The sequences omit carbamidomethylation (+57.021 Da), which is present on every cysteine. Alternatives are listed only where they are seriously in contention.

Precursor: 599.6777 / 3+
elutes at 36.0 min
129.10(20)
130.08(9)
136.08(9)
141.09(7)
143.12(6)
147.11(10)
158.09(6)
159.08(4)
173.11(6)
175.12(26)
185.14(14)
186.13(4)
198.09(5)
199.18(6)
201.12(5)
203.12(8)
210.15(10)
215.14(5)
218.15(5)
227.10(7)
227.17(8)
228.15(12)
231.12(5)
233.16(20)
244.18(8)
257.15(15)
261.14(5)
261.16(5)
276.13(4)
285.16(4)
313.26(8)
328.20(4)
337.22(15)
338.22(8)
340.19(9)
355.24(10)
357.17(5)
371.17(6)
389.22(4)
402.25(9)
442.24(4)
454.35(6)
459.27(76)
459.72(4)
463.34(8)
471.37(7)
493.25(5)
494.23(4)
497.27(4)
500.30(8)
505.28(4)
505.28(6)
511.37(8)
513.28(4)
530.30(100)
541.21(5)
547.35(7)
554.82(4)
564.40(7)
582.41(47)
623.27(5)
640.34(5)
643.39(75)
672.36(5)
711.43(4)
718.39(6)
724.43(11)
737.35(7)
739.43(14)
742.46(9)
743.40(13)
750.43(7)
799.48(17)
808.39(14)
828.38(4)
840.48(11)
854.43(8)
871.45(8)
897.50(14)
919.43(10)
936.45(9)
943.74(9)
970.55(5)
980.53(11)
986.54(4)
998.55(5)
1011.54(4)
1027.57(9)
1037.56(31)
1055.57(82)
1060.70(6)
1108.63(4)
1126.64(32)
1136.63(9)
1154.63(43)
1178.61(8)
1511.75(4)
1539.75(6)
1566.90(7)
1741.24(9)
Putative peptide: VMLRPAATGTGVIAGGAVR - very strong
PTMs: none
Elemental formula: C77H137N25O22S
Precursor mass error: +1.2 ppm
Share of listed intensity explained: 53%
Observed mass: 1796.011 Da
Order taken from the database: V1-M2, L3-R4, P5-A7, G16-V18
Peaks accounted for: y1-NH3+ (158.09), int(TG) (159.08), y1+ (175.12), a2+ (203.12), b2+ (231.12), int(GGAV) (285.16), y3-NH3+ (328.20), y4+ (402.25), y5-NH3+ (442.24), y5+ (459.27), b4+ (500.30), y6-NH3+ (513.28), y6+ (530.30), y7+ (643.39), a7+ (711.43), b16-NH3++ (718.39), b7+ (739.43), y8+ (742.46), y9+ (799.48), b8+ (840.48), b9+ (897.50), a10+ (970.55), b10-H2O+ (980.53), b10+ (998.55), a11+ (1027.57), b11-H2O+ (1037.56), b11+ (1055.57), a12+ (1126.64), b12-H2O+ (1136.63), b12+ (1154.63), y17+ (1566.90)

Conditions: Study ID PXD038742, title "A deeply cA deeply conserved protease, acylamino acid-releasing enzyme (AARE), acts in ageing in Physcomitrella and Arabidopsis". The study examines the role of acylamino acid-releasing enzymes (AARE), proteases acting on oxidized proteins, in plant ageing in the moss Physcomitrella and in Arabidopsis. Proteomics here covers immunoprecipitations of Citrine-tagged PpAARE isoforms from Physcomitrella protonema to identify the tagged protein and its interaction partners, including other AARE isoforms. The sample: organism: Physcomitrella patens. Proteins were subjected to digestion with trypsin. Instrument used: Q Exactive.